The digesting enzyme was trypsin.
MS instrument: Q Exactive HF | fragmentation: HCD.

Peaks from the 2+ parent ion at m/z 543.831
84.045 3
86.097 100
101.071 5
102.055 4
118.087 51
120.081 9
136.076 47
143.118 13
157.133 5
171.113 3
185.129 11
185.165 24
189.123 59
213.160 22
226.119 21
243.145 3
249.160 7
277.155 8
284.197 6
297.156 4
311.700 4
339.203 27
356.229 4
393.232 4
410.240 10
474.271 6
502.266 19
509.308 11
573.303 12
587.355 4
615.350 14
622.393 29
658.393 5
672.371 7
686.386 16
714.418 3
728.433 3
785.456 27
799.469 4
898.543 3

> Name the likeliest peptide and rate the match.
IVAPQLYIAV
Confidence: 0.99

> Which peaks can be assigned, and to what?
Imm-Q-NH3 = 84.045 | Imm-L/I = 86.097 | Imm-Q = 101.071 | y1 = 118.087 | Imm-Y = 136.076 | internal IA-CO = 157.133 | y2-H2O = 171.113 | internal IA = 185.129 | a2 = 185.165 | y2 = 189.123 | b2 = 213.160 | internal PQ = 226.119 | internal LY-CO = 249.160 | internal LY = 277.155 | b3 = 284.197 | internal APQ = 297.156 | internal PQL = 339.203 | internal APQL = 410.240 | internal PQLY = 502.266 | b5 = 509.308 | internal PQLYI = 615.350 | b6 = 622.393 | internal PQLYIA = 686.386 | b7 = 785.456 | b8 = 898.543